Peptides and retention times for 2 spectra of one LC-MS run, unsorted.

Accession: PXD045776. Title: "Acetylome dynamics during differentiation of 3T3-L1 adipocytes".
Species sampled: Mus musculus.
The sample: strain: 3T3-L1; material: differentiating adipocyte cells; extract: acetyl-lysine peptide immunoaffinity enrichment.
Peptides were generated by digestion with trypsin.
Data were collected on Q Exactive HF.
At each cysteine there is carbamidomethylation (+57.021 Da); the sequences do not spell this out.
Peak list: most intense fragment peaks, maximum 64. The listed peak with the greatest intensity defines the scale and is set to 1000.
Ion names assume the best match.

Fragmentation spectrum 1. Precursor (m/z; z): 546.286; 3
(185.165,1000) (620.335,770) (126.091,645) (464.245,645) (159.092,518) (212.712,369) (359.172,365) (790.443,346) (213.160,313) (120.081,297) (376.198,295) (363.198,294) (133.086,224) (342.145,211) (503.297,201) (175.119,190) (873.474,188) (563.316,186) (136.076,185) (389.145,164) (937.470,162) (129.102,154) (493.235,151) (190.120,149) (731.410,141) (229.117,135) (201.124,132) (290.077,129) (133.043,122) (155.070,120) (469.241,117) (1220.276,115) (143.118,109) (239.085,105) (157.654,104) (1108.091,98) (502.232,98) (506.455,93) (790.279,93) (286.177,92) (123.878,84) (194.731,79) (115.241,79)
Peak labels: {"126.091": "imm. K(ac)-NH3", "133.043": "imm. C(cam)", "143.118": "imm. K(ac)", "175.119": "y(1)", "185.165": "a(2)", "213.160": "b(2)", "363.198": "y(3)", "389.145": "internal-VEC", "464.245": "y(4)", "469.241": "y(8)++", "563.316": "y(5)", "620.335": "y(6)", "790.443": "y(7)", "873.474": "y(8)-CH4SO", "937.470": "y(8)"}
Possible identities:
1. LVVECVM[Oxidation]K[Acetyl]GVTSTR | confident
RT (min): 54.1

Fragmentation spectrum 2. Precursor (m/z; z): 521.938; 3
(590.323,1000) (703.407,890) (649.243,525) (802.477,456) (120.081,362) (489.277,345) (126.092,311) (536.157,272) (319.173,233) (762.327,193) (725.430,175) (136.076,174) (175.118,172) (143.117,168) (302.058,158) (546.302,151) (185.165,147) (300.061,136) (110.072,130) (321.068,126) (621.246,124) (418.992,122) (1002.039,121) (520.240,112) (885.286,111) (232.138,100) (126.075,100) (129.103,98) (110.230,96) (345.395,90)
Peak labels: {"126.092": "imm. K(ac)-NH3", "143.117": "imm. K(ac)", "175.118": "y(1)", "232.138": "y(2)", "319.173": "y(3)", "321.068": "b(2)", "489.277": "y(4)", "536.157": "b(5)", "590.323": "y(5)", "621.246": "a(6)", "649.243": "b(6)", "703.407": "y(6)", "762.327": "b(7)", "802.477": "y(7)"}
Possible identities:
1. CCSGAIIVLTK[Acetyl]SGR | confident
RT (min): 63.8